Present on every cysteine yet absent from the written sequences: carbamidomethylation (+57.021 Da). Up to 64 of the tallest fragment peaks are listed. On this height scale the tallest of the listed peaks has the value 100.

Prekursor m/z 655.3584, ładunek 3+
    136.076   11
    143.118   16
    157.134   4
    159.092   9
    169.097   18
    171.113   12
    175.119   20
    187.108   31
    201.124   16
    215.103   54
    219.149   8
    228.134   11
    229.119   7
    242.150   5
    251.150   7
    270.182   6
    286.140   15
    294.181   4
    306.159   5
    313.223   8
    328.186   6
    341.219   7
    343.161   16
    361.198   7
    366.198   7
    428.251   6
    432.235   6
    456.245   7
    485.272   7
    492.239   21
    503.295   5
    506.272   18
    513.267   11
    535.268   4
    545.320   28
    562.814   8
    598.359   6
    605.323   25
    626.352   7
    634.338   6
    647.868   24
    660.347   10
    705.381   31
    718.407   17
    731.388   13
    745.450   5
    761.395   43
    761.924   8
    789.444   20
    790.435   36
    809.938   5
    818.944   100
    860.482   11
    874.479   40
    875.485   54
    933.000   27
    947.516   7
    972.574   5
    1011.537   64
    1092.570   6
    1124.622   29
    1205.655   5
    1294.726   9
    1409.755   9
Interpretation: VDLGGIDGLLHITDLAWR (prob. 0.99)
Calculated mass: 1963.0527 Da; Mass error: +0.3 ppm; Explained intensity: 74%; Cleavages seen: 16 of 17; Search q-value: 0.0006
What each peak is: [(175.119, "y(1)"), (361.198, "y(2)"), (432.235, "y(3)"), (545.320, "y(4)"), (660.347, "y(5)"), (761.395, "y(6)"), (874.479, "y(7)"), (1011.537, "y(8)"), (506.272, "y(8)^2+"), (1124.622, "y(9)"), (562.814, "y(9)^2+"), (1294.726, "y(11)"), (647.868, "y(11)^2+"), (1409.755, "y(12)"), (705.381, "y(12)^2+"), (761.924, "y(13)^2+"), (790.435, "y(14)^2+"), (818.944, "y(15)^2+"), (875.485, "y(16)^2+"), (933.000, "y(17)^2+"), (215.103, "b(2)"), (328.186, "b(3)"), (809.938, "y(15)-H2O^2+"), (187.108, "a(2)"), (143.118, "internal-LG-CO"), (171.113, "internal-LG"), (201.124, "internal-DL-CO"), (228.134, "internal-LGG"), (229.119, "internal-DL"), (251.150, "internal-LH"), (286.140, "internal-DLG"), (341.219, "internal-LGGI"), (343.161, "internal-DLGG"), (159.092, "imm(W)")]

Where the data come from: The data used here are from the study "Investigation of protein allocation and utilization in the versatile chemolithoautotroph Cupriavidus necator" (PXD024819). Sample from Cupriavidus necator H16. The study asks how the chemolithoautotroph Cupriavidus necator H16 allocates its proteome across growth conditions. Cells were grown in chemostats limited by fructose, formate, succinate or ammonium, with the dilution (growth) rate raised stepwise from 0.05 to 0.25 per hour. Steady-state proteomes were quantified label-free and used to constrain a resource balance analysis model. Experimental condition: strain: H16 (DSM 428); genome: GCA_000009285.2; material: whole cells; setting: chemostat steady state; medium: minimal medium, ammonium limitation (fructose carbon source); dilution rate: 0.20 per hour. Digestion protease: trypsin. Run on Q Exactive HF, fragmented with HCD.